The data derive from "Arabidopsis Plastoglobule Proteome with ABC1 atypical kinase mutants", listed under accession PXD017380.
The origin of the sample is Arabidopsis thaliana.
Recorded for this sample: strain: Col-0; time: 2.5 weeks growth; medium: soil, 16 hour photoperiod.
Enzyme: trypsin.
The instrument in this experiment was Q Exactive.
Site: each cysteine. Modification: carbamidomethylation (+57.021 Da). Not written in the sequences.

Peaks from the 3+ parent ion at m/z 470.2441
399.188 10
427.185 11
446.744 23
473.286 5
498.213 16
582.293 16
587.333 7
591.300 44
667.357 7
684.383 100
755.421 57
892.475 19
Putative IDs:
1. GGIGTMHAPNLANR | 90%
Molecular formula: C58H97N21O18S; Matched intensity: 88%; Backbone bonds with an ion: 6 of 13; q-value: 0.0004; Measured neutral mass: 1407.710 Da
Ion assignments:
m/z 446.744: y8++
m/z 473.286: y4+
m/z 582.293: y11-H2O++
m/z 587.333: y5+
m/z 591.300: y11++
m/z 667.357: y6-NH3+
m/z 684.383: y6+
m/z 755.421: y7+
m/z 892.475: y8+